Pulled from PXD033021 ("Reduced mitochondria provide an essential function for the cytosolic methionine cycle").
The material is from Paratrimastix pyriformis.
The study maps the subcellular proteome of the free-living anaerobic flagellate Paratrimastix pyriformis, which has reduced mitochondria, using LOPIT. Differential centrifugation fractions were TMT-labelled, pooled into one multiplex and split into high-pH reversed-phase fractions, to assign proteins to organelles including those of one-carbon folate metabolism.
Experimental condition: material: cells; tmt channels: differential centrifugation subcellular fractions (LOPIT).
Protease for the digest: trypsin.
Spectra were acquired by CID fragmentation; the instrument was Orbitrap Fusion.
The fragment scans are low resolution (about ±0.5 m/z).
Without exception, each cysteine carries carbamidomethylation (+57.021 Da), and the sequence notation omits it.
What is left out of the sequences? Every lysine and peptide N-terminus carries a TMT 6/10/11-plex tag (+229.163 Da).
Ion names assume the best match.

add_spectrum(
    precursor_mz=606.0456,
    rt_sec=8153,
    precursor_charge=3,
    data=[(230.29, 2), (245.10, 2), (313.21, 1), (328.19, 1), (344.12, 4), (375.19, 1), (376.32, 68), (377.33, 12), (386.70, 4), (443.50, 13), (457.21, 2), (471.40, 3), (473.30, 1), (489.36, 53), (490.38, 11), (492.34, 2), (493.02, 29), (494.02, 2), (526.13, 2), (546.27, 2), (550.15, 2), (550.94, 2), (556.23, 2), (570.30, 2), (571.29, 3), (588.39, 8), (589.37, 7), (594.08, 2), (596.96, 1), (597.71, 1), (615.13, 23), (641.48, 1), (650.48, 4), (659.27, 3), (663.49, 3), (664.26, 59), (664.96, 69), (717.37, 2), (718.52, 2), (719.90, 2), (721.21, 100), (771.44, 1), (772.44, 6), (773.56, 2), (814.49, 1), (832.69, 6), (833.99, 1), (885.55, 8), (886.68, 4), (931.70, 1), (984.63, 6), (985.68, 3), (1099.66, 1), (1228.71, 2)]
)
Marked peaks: 376.32 -> y1, 489.36 -> y2, 245.10 -> y2 2+, 588.39 -> y3, 717.37 -> y4, 546.27 -> b3, 659.27 -> b4, 772.44 -> b5, 386.70 -> b5 2+, 885.55 -> b6, 443.50 -> b6 2+, 984.63 -> b7, 493.02 -> b7 2+, 1099.66 -> b8, 1228.71 -> b9, 615.13 -> b9 2+, 664.26 -> b10 2+, 721.21 -> b11 2+, 471.40 -> y2-H2O, 377.33 -> y1 isotope, 490.38 -> y2 isotope, 773.56 -> b5 isotope, 886.68 -> b6 isotope, 985.68 -> b7 isotope
Top hit: TSQLLLVDEVLK
Reliability: very high
Mass error: +1.5 ppm
Intensity explained: 76%
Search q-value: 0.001
Protein match: T-complex protein 1 subunit zeta 2 (PAPYR_10494, A0ABQ8U8P9)
Protein positions: 498-509
Protein's organism: Paratrimastix pyriformis
Cleavage: one end was not made by the enzyme